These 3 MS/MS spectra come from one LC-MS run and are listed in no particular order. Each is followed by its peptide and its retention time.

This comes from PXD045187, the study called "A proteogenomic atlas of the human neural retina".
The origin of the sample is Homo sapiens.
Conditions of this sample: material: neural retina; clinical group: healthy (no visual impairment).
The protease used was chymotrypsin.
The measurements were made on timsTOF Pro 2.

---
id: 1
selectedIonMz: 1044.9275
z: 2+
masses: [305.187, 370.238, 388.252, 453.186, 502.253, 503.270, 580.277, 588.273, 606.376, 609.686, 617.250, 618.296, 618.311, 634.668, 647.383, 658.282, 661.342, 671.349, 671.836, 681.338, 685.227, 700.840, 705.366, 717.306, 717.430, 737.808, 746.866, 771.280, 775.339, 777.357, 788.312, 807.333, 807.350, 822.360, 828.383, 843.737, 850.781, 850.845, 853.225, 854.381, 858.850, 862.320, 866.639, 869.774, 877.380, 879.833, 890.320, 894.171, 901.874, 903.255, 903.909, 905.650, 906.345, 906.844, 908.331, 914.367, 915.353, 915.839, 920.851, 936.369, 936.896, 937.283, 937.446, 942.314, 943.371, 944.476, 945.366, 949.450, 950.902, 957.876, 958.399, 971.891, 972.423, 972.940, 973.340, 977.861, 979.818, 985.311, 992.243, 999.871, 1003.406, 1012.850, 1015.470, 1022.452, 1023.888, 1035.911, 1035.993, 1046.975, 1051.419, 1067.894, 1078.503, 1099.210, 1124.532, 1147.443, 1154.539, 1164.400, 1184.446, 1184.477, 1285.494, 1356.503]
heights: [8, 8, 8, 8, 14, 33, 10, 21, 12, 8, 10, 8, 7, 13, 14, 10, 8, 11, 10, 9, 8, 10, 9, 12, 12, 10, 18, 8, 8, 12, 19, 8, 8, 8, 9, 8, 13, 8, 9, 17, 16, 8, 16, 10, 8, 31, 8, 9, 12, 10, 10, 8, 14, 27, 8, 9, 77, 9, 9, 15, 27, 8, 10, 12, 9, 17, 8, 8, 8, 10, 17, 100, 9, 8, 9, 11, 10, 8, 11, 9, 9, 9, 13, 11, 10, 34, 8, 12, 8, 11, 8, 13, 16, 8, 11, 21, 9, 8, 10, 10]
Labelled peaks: 618.296 = y6, 936.896 = y17++, 588.273 = b5, 717.306 = b6 +E, 854.381 = b7 +H, 1184.477 = b10 +SQD, 1285.494 = b11 +T, 879.833 = b16++, 915.353 = b17++ +A, 971.891 = b18++ +L, 1003.406 = y10-NH3, 1051.419 = b9-H2O, 906.345 = b17-H2O++, 906.844 = b17-NH3++, 1035.911 = precursor-H2O++, 915.839 = b17++ M+1
Assignment: SEEELEHSQDTDADDGALQ
Estimated probability: 99%
RT (min): 16.5

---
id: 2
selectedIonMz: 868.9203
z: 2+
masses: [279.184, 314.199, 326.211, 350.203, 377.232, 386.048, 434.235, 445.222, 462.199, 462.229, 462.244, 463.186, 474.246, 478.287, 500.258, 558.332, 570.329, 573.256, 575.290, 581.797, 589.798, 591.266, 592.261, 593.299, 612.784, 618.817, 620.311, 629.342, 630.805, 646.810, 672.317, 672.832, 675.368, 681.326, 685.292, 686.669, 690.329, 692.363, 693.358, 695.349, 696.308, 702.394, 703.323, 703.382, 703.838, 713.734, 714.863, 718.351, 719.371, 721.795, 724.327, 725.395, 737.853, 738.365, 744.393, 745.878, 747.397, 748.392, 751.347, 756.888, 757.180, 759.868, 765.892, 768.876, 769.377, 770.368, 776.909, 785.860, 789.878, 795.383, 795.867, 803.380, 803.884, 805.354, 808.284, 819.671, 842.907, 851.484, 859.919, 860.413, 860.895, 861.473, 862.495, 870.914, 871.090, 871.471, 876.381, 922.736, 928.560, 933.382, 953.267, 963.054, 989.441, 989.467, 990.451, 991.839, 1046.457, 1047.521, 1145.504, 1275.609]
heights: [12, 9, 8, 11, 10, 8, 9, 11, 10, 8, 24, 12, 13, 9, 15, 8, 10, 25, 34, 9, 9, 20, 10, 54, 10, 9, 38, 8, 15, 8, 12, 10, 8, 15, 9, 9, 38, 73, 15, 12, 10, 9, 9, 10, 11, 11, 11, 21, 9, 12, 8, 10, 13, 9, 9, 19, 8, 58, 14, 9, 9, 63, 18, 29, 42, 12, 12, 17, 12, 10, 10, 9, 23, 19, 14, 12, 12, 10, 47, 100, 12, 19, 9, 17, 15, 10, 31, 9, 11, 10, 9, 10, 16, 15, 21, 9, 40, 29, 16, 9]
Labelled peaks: 462.229 = y4, 620.311 = y6 +GT, 748.392 = y7 +K, 861.473 = y8 +L, 1047.521 = y10 +DA, 718.351 = y13++ +C(+57.02)EV, 768.876 = y14++ +T, 462.199 = b4, 591.266 = b5 +E, 690.329 = b6 +V, 805.354 = b7 +D, 876.381 = b8 +A, 989.467 = b9 +L, 1275.609 = b12 +KGT, 695.349 = b13++ +N, 759.868 = b14++ +E, 803.380 = b15++ +S, 629.342 = y12-H2O++, 573.256 = b5-H2O, 672.317 = b6-H2O, 751.347 = b14-NH3++, 859.919 = precursor-H2O++, 860.413 = precursor-NH3++, 592.261 = b5 M+1, 769.377 = y14++ M+1
Assignment: SLTC(+57.02)EVDALKGTNESL
Estimated probability: 99%
RT (min): 28.3

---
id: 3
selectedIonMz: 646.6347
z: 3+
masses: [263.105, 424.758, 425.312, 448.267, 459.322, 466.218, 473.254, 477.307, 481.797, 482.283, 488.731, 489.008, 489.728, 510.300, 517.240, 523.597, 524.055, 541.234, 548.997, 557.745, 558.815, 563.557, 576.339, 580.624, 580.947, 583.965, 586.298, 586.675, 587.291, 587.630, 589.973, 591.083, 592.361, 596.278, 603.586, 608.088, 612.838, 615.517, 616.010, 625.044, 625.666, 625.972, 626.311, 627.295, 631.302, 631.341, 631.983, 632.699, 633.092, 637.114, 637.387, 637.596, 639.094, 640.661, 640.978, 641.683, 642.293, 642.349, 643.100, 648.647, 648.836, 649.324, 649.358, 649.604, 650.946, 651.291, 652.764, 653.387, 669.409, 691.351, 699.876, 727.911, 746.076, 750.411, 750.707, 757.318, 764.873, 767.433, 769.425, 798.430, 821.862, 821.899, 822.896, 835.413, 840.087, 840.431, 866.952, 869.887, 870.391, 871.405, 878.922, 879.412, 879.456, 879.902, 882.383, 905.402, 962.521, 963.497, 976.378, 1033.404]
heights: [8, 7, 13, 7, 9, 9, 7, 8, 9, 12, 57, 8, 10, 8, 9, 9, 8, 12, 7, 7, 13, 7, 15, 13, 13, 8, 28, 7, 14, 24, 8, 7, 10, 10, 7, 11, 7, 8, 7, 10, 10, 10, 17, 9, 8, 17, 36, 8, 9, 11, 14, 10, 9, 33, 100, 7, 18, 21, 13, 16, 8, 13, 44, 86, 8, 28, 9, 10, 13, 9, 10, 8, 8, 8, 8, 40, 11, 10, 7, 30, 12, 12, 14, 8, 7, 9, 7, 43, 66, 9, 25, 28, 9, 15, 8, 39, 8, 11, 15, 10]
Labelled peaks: 541.234 = y5, 976.378 = y10, 1033.404 = y11 +G, 651.291 = y15++, 757.318 = y17++ +PD, 869.887 = y19++ +PK, 905.402 = y20++ +A, 637.387 = b6, 962.521 = b11, 558.815 = b13++ +PG, 587.291 = b14++ +G, 764.873 = b17++ +SHM, 821.899 = b19++ +GG, 878.922 = b20++ +N, 642.293 = y15-H2O++, 473.254 = b11-NH3++, 870.391 = b20-NH3++, 640.661 = precursor-H2O+++, 640.978 = precursor-NH3+++, 879.412 = b20++ M+1, 879.902 = b20++ M+2
Assignment: KAPKPDGPGGGPGGSHMGGNY
Estimated probability: 99%
RT (min): 10.8